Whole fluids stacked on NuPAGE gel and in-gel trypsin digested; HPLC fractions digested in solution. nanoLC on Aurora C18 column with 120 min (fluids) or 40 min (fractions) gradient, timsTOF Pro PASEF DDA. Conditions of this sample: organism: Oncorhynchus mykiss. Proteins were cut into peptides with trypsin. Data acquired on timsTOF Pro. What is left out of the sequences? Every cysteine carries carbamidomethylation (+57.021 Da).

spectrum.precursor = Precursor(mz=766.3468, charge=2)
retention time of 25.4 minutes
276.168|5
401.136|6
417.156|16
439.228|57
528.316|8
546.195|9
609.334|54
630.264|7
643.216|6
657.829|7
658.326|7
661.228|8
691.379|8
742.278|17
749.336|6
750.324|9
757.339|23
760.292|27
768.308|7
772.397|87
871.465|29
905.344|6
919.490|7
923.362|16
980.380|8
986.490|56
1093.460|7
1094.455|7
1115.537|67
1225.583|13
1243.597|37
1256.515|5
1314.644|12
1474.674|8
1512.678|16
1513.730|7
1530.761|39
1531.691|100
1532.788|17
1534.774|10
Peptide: GCAQEDVYGIYTR [firm, 99%]
Mods: only the fixed ones | Calculated monoisotopic mass: 1530.6773 Da | Mass error: +1.1 ppm | Explained intensity: 83% | Bonds covered: 11 of 12 | Measured neutral mass: 1530.679 Da | Stretches of unproven order: T12-R13
Fragment matches: 276.168 [y2] | 417.156 [b4] | 439.228 [y3] | 546.195 [b5] | 609.334 [y5] | 643.216 [b6-H2O] | 657.829 [y11^2] | 658.326 [y11^2 M+1] | 661.228 [b6] | 742.278 [b7-H2O] | 757.339 [precursor-H2O^2] | 760.292 [b7] | 772.397 [y6] | 871.465 [y7] | 905.344 [b8-H2O] | 923.362 [b8] | 980.380 [b9] | 986.490 [y8] | 1093.460 [b10] | 1094.455 [b10 M+1] | 1115.537 [y9] | 1225.583 [y10-H2O] | 1243.597 [y10] | 1256.515 [b11] | 1314.644 [y11] | 1474.674 [y12] | 1531.691 [precursor]